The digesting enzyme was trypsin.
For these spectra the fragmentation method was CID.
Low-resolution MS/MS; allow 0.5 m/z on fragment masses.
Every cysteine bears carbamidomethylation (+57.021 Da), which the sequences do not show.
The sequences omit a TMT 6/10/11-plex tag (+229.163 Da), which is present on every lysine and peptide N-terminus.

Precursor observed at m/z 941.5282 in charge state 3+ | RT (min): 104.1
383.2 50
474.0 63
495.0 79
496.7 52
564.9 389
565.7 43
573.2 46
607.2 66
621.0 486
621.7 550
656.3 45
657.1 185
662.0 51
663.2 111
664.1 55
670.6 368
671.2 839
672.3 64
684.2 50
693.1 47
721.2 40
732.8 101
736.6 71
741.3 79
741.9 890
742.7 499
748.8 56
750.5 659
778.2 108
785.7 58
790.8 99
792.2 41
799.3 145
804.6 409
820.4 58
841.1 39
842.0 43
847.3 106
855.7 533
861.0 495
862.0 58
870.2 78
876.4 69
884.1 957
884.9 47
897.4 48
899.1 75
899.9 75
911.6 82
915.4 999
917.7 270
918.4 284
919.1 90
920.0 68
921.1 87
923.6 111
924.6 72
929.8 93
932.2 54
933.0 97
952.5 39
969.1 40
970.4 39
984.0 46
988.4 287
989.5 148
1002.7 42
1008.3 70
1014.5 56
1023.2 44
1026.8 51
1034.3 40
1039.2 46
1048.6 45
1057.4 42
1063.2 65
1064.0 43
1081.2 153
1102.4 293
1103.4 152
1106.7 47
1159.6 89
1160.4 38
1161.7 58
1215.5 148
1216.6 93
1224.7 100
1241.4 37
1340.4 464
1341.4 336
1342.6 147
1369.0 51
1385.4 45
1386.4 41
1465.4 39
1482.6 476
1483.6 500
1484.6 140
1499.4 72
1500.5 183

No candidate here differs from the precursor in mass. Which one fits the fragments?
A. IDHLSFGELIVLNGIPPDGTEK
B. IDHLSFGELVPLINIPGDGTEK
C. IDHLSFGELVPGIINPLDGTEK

Option: C; peptide: IDHLSFGELVPGIINPLDGTEK. Ion types: b and y; matched: 10 for A, 16 for B and 22 for C.

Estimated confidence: firm, 99%
Peak annotations: y12^2+ (741.9) | b10^2+ (671.2) | b9^2+ (621.7) | y12 isotope (1483.6) | b14^2+ (861.0) | y12 (1482.6) | b10 (1340.4) | b13^2+ (804.6) | b8^2+ (564.9) | b10 isotope (1341.4) | y8 (1102.4) | y7 (988.4) | b15^2+ (918.4) | y8 isotope (1103.4) | y9 (1215.5) | y7 isotope (989.5) | y4 (663.2) | y5 (778.2) | y12-H2O^2+ (732.8) | b21^2+ (1224.7) | y9 isotope (1216.6) | b20^2+ (1159.6) | y4 isotope (664.1) | y7-H2O (970.4) | b9 (1241.4)